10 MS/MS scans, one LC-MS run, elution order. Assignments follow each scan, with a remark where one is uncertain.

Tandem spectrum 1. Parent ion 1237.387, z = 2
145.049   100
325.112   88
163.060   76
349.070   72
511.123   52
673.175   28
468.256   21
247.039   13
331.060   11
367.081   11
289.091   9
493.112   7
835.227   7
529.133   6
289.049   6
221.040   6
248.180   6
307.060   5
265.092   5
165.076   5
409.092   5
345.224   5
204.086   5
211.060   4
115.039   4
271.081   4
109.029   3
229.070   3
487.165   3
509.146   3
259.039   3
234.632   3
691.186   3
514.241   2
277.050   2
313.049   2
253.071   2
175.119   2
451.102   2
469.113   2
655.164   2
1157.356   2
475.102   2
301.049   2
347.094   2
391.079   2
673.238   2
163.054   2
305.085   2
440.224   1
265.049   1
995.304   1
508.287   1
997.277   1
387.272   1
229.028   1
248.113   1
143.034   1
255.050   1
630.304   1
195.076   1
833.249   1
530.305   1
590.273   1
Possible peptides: no peptide assigned

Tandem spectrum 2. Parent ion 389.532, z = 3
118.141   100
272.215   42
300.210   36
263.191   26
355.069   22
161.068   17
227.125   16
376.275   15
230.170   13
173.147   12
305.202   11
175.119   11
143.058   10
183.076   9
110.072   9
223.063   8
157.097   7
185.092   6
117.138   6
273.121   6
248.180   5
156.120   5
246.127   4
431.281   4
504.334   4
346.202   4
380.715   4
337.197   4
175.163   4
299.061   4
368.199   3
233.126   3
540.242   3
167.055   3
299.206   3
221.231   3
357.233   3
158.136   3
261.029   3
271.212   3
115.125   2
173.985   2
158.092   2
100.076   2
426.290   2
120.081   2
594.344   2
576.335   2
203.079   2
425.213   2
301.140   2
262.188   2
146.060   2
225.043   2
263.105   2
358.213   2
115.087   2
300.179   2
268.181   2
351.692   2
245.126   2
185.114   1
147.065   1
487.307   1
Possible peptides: unidentified

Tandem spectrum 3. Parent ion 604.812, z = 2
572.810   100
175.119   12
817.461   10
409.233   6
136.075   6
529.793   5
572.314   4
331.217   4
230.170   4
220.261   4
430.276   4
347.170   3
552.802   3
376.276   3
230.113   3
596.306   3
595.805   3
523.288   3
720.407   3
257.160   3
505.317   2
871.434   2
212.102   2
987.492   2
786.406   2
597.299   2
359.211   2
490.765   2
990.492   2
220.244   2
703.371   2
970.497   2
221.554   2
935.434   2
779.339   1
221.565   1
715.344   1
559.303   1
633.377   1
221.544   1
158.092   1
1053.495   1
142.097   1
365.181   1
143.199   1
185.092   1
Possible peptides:
- [TMT6plex]-EM[Oxidation]GSEGVVR [0.85]
- something else [0.15]
Monoisotopic mass: 1207.6070 Da | Share of listed intensity explained: 65% | Taxon: Oceanidesulfovibrio marinus | Stretches of unproven order: G3-E5, G6-V7
Identified fragments: parent-CH4SO++ 572.810, y1 175.119, a1 331.217, intact tag 230.170, y4 430.276, parent-H2O++ M+1 596.306, parent-H2O++ 595.805, y2-NH3 257.160, b7-CH4SO 871.434, y8-CH4SO 786.406, b1 359.211, y7 703.371, b8-CH4SO 970.497, b7 935.434, b5 779.339, b5-CH4SO 715.344, y1-NH3 158.092

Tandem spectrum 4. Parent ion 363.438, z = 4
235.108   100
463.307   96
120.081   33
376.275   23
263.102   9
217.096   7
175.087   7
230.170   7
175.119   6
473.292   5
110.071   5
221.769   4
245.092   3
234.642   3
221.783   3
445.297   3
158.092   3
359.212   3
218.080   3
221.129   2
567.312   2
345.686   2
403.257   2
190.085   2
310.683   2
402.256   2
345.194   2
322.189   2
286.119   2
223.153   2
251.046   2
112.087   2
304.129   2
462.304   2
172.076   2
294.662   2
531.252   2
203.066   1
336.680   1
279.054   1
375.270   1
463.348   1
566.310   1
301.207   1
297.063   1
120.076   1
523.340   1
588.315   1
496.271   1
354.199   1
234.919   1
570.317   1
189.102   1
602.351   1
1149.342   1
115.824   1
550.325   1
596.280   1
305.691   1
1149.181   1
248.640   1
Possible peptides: unknown

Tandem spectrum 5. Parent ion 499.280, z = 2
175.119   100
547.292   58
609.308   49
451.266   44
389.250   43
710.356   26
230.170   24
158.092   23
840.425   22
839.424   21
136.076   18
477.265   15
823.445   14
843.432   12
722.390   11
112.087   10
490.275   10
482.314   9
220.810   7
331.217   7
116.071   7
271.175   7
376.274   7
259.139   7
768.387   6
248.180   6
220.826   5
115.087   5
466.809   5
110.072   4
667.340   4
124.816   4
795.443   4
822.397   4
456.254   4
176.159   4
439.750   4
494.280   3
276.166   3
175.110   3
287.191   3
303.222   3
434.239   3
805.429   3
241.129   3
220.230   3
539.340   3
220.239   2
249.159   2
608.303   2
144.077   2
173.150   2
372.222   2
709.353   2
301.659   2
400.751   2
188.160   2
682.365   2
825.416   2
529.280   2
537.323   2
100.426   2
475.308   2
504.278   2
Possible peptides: no confident match

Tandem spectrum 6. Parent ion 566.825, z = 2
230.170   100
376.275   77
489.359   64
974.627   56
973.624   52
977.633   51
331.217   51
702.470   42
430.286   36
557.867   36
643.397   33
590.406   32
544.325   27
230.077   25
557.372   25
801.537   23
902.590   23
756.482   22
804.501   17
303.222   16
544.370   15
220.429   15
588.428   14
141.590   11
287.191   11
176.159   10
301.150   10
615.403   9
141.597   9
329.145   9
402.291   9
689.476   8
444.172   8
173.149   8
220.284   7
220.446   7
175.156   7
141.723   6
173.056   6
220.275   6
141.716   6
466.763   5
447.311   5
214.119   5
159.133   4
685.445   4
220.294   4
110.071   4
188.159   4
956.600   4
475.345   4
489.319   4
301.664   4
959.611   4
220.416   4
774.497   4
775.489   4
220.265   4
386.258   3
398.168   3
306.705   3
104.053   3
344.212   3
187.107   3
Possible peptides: no peptide assigned

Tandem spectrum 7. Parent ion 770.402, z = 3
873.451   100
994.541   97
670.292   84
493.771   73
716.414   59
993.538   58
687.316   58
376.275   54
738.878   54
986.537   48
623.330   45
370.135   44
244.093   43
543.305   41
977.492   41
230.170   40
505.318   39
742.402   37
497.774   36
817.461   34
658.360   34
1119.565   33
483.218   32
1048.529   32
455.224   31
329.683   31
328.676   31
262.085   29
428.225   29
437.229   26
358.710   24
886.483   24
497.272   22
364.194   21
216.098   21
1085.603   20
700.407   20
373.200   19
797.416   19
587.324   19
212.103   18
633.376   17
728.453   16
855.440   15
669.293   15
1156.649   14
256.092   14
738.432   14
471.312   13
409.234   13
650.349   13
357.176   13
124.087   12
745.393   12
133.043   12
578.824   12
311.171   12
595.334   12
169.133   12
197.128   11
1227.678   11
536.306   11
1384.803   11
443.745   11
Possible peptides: unassigned

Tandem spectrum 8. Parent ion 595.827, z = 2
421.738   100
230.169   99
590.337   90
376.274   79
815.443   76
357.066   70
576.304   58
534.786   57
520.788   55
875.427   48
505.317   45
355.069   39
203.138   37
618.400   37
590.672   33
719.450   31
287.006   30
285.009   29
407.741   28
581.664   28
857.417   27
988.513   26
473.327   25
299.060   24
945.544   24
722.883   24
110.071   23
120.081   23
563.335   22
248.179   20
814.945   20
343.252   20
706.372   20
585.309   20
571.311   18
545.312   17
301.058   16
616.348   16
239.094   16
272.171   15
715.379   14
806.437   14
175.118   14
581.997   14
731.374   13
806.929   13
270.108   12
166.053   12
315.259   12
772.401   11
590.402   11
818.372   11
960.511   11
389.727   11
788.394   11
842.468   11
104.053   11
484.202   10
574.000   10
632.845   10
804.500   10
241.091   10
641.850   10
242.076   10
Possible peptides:
- [TMT6plex]-TVDADGSIIA [0.85]
- something else [0.15]
Monoisotopic mass: 1189.6393 Da | Share of listed intensity explained: 17% | Taxon: Oceanidesulfovibrio marinus | Stretches of unproven order: T1-D3, I9-A10
Identified fragments: intact tag 230.169, b7 875.427, y2 203.138, b7-H2O 857.417, b8 988.513, b3 545.312, b4 616.348, b5 731.374, a8 960.511, b6 788.394

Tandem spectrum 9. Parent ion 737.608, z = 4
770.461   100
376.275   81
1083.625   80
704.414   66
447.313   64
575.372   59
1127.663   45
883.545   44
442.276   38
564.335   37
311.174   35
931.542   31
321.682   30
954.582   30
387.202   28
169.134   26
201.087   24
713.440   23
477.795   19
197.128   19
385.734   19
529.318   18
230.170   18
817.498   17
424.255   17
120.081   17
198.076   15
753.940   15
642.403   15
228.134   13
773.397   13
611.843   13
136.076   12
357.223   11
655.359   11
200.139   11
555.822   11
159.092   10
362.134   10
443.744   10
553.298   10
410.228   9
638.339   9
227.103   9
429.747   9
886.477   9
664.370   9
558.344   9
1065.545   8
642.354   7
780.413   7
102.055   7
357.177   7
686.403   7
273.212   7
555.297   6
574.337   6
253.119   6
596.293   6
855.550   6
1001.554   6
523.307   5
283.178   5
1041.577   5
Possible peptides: no reliable match
Seems to contain ions of: [TMT6plex]-AIDIAGIAEPVNLEQAK[TMT6plex]/3 at m/z 737.43, with y1 376.275, y2 447.313, b3 529.318, y3 575.372, b4 642.403, y4 704.414, b5 713.440, b6 770.461, y5 817.498, b7 883.545, y6 931.542, b8 954.582, b9 1083.625, y8 1127.663

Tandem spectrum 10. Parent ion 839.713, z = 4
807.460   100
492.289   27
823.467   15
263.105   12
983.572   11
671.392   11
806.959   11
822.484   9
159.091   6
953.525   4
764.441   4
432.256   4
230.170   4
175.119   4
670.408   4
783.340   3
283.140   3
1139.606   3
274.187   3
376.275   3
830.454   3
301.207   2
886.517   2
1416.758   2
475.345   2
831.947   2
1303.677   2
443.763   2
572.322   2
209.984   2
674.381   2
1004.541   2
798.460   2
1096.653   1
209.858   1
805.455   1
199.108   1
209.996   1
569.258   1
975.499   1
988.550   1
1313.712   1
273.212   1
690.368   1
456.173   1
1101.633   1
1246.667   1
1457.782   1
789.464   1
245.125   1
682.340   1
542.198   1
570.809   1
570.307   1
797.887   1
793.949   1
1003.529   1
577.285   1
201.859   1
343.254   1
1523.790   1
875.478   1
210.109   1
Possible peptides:
- [TMT6plex]-NGVAVPANWPDNELIGNGVIIPPAQDVK[TMT6plex] [0.90]
Monoisotopic mass: 3354.8342 Da | Share of listed intensity explained: 23% | Taxon: Oceanidesulfovibrio marinus | Stretches of unproven order: N1-V5, P6-I20, A24-D26
Identified fragments: y7++ 492.289, y7 983.572, imm W 159.091, intact tag 230.170, b5 670.408, internal-PAN 283.140, y1 376.275, y6 886.517, y2 475.345, y6++ 443.763, y8 1096.653, internal-PDNEL 569.258, internal-PDNE 456.173, y5 789.464, internal-PDNELI 682.340
Likely also present: [TMT6plex]-AM[Oxidation]EIIAELEGLSR/2 at m/z 838.96, with y1 175.119, y4 432.256, b3 577.285, y6 674.381, b4 690.368, b7 1003.529

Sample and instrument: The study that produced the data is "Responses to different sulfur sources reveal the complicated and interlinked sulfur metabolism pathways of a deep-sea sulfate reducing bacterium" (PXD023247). The sample comes from Oceanidesulfovibrio marinus. The proteins had been digested by trypsin. Measured on Q Exactive Plus (HCD).